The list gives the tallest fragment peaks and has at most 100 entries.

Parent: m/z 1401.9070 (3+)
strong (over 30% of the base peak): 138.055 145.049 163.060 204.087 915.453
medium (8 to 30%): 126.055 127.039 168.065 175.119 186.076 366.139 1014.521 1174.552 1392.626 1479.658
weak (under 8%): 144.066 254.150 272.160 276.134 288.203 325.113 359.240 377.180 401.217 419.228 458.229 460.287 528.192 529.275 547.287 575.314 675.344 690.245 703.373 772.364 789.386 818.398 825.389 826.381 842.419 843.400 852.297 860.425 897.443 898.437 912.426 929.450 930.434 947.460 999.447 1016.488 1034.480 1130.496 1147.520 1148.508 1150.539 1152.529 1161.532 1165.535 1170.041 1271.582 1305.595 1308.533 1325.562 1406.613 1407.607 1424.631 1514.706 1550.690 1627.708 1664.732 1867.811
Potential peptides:
#1 GLTFQQN(+1864.63)ASSMC(+57.02)VPDQDTAIR (prob. 90%)
Molecular formula: C166H271N31O90S2
Theoretical neutral mass: 4202.7023 Da
Precursor error: -0.8 ppm
Share of listed intensity explained: 75%
Bond coverage: 18 of 20
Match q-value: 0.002
Neutral mass: 4202.699 Da
Order not fixed by the main ion series: G1-T3
Fragment ions:
138.055 HexNAc fragment
144.066 HexNAc fragment
168.065 HexNAc-2H2O
175.119 y1
186.076 HexNAc-H2O
204.087 HexNAc
254.150 b3-H2O
272.160 b3
276.134 internal FQ
288.203 y2
359.240 y3
366.139 HexHexNAc
377.180 internal TFQ
401.217 b4-H2O
419.228 b4
458.229 y8^2+
460.287 y4
528.192 Hex2HexNAc
529.275 b5-H2O
547.287 b5
575.314 y5
675.344 b6
703.373 y6
772.364 b7-NH3
789.386 b7
818.398 y7
842.419 b8-H2O
843.400 b8-NH3
860.425 b8
897.443 y8-H2O
915.453 y8
929.450 b9-H2O
930.434 b9-NH3
947.460 b9
1014.521 y9
1016.488 b10-H2O
1034.480 b10
1147.520 b11-H2O
1148.508 b11-NH3
1165.535 b11
1170.041 Y0^2+
1174.552 y10
1271.582 Y1^2+
1305.595 y11
1308.533 b12-NH3
1325.562 b12
1392.626 y12
1406.613 b13-H2O
1407.607 b13-NH3
1424.631 b13
1479.658 y13
1550.690 y14
1664.732 y15

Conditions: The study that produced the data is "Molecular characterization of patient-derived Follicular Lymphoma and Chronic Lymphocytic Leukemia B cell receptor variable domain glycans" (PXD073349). Origin (species): Homo sapiens. Sample conditions: material: B cell receptor immunoglobulin (gel band); isotype: IgM. Digestion was done with trypsin. Acquisition instrument: Orbitrap Exploris 480.